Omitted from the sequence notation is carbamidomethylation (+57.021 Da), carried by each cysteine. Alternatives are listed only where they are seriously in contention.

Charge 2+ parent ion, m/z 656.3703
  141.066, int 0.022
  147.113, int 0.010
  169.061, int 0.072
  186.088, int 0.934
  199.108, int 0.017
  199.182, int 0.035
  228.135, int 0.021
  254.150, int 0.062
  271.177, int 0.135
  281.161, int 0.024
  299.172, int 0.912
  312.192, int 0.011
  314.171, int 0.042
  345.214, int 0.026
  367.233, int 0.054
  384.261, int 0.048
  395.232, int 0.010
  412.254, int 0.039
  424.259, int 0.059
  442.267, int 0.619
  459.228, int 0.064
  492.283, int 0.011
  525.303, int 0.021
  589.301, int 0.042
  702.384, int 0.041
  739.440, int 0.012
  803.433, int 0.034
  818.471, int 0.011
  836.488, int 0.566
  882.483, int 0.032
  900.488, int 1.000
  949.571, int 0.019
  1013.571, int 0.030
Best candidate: ANLIPTLM(ox)PPTK [confident]
Elemental formula: C59H102N14O17S
Theoretical neutral mass: 1310.7268 Da
Error: -0.6 ppm
Matched intensity: 96%
Backbone bonds with an ion: 9 of 11
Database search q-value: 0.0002
From protein: Nucleoporin POM33 (SMACR_00774, A0A8S8ZVA8)
Protein positions: 135-146
Organism: Sordaria macrospora
Neutral mass: 1310.726 Da
Residues whose order the peaks leave open: A1-N2, P10-T11
Ions assigned:
ion	m/z
y1	147.113
y3	345.214
y4	442.267
y5	589.301
y6	702.384
y7	803.433
y8	900.488
y9	1013.571
b2	186.088
b3	299.172
b4	412.254
y4-H2O	424.259
y5-CH4SO	525.303
y7-CH4SO	739.440
y8-CH4SO	836.488
y8-H2O	882.483
y9-CH4SO	949.571
b2-NH3	169.061
b3-H2O	281.161
b4-NH3	395.232
b5-NH3	492.283
a3	271.177
a4	384.261
internal PT	199.108
internal NL	228.135
internal IPT	312.192
internal PTLM(ox)	459.228

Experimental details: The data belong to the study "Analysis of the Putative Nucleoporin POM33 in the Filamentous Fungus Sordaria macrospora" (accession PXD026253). Material from Sordaria macrospora was analysed. Sample details: material: mycelium; medium: biomalt maize medium (BMM), liquid; time: 3 days growth; extract: anti-TagRFP-T pulldown, in-gel tryptic digest. The peptides result from digestion with trypsin. Spectra from Q Exactive HF. Multiply charged fragments may be listed at their singly charged m/z, since the data were charge-deconvoluted.